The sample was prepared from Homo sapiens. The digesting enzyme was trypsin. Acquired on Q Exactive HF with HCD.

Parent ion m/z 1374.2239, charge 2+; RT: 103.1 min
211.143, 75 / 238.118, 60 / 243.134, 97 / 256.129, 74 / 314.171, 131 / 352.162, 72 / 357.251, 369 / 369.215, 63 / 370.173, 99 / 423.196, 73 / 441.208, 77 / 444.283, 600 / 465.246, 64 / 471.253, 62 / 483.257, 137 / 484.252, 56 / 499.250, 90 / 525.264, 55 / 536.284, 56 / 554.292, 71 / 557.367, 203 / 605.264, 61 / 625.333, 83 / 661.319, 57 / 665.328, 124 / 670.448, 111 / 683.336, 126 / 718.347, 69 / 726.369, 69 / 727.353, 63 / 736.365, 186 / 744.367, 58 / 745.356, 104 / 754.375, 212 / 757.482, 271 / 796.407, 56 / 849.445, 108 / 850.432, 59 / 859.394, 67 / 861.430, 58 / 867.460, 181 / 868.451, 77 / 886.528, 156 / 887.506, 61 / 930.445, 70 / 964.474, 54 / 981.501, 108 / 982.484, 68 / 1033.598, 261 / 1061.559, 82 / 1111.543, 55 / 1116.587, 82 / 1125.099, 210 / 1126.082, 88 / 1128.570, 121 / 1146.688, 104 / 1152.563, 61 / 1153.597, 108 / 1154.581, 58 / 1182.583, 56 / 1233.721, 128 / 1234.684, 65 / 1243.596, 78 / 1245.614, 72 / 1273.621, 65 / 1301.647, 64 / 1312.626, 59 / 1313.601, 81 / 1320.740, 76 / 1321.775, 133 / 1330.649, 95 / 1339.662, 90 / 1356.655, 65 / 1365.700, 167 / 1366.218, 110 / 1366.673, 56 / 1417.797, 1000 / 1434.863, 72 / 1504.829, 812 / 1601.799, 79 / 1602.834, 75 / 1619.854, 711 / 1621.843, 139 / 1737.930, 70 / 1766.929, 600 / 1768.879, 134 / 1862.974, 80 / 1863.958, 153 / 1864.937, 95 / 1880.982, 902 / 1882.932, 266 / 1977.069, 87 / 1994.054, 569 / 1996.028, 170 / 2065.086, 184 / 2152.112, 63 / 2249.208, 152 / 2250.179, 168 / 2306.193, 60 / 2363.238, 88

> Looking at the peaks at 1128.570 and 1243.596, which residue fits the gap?
Measured gap 115.026 versus residue mass 115.027: a match to aspartate (D).

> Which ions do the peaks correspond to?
{"211.14": "int PI", "238.12": "int PSA-H2O", "243.13": "b2", "256.13": "int PSA", "314.17": "b3", "357.25": "y3", "369.22": "int PSAL", "444.28": "y4", "483.26": "int PSALN", "499.25": "b6", "557.37": "y5", "661.32": "int PSSLFE", "665.33": "b8-H2O", "670.45": "y6", "683.34": "b8", "736.37": "b9-H2O", "754.38": "b9", "757.48": "y7", "849.45": "b10-H2O", "867.46": "b10", "886.53": "y8", "964.47": "b11-NH3", "981.50": "b11", "1033.60": "y9", "1111.54": "b12-NH3", "1116.59": "y21-NH3++", "1125.10": "y21++", "1128.57": "b12", "1146.69": "y10", "1153.60": "y22++", "1233.72": "y11", "1243.60": "b13", "1312.63": "b14-H2O", "1313.60": "b14-NH3", "1320.74": "y12", "1330.65": "b14", "1365.70": "precursor-NH3++", "1417.80": "y13", "1504.83": "y14", "1602.83": "y15-NH3", "1619.85": "y15", "1766.93": "y16", "1862.97": "y17-H2O", "1863.96": "y17-NH3", "1880.98": "y17", "1994.05": "y18", "2065.09": "y19", "2152.11": "y20", "2306.19": "y22", "2363.24": "y23"}

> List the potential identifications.
LEAAGGPSALNFDSPSSLFESLISPIK (prob. 99%)

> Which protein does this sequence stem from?
Ribosomal oxygenase 2 (RIOX2, Q8IUF8), residues 24 to 50.